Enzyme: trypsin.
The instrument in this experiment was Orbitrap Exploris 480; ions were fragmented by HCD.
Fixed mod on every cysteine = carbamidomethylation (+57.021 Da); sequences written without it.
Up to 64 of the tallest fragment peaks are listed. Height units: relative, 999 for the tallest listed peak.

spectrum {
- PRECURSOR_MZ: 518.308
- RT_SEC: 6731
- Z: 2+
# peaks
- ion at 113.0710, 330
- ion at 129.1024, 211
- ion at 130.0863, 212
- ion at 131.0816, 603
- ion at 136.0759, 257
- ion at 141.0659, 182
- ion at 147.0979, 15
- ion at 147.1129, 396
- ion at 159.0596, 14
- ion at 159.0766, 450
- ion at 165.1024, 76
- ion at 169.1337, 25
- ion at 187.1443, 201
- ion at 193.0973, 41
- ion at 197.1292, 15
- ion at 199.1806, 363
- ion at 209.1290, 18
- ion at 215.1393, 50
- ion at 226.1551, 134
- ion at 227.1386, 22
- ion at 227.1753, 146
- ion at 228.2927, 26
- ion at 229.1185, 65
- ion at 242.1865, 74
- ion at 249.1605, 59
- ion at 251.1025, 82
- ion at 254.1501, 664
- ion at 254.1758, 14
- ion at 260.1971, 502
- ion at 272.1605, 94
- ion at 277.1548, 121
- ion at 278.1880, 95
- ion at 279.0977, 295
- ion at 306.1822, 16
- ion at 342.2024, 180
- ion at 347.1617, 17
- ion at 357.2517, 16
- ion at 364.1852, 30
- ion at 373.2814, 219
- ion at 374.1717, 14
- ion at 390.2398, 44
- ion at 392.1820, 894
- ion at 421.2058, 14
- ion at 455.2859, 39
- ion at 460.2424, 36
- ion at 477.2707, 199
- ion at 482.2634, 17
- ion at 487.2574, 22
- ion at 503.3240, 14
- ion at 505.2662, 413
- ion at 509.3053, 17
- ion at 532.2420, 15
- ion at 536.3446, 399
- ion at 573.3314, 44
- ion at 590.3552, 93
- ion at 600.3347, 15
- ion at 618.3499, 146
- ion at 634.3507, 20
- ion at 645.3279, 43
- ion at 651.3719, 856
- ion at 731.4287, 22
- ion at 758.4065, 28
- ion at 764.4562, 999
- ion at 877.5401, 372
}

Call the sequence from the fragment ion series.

The precursor ion at m/z 518.308 carries charge 2+, so its neutral mass is 1034.601 Da.

y series, C-terminal residue first, counted from water plus a proton (19.018):
y1 147.1129: +128.0951 = K
y2 260.1971: +113.0842 = L/I
y3 373.2814: +113.0843 = L/I
y4 536.3446: +163.0632 = Y
y5 651.3719: +115.0273 = D
y6 764.4562: +113.0843 = L/I
y7 877.5401: +113.0839 = L/I
Beyond the last y ion, up to the whole peptide (MH+): 158.07 = possibly A + S, or G + T

b ions read from the N-terminal end; the starting point is a proton (1.007):
b2 159.0766: +158.0693 = possibly A + S, or G + T
b3 272.1605: +113.0839 = L/I

These singly charged ions give only part of the sequence: (158.0693 Da)LLDYLLK. L stands for leucine or isoleucine, which have the same mass.

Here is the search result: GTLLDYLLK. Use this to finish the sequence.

GT weighs 158.069, for the gap of 158.0693.
Total: 1034.601 Da calculated, 1034.601 Da from the precursor.

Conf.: confident, 99%
Assigned peaks: 764.4562 is y6; 392.1820 is LDY internal; 651.3719 is y5; 254.1501 is b3-H2O; 131.0816 is a2; 260.1971 is y2; 159.0766 is b2; 505.2662 is LLDY internal; 536.3446 is y4; 147.1129 is y1; 877.5401 is y7; 199.1806 is LL-CO internal; 279.0977 is DY internal; 136.0759 is imm(Y); 373.2814 is y3; 130.0863 is y1-NH3; 129.1024 is y1-H2O; 187.1443 is TL-CO internal; 141.0659 is b2-H2O; 342.2024 is LLD internal; 227.1753 is LL internal; 277.1548 is YL internal; 272.1605 is b3; 251.1025 is DY-CO internal; 242.1865 is y2-H2O; 229.1185 is LD internal; 249.1605 is YL-CO internal; 215.1393 is TL internal; 390.2398 is YLL internal; 645.3279 is b6-H2O; 758.4065 is b7-H2O; 634.3507 is y5-NH3; 509.3053 is p-H2O^2+; 482.2634 is b5-H2O; 197.1292 is TL-H2O internal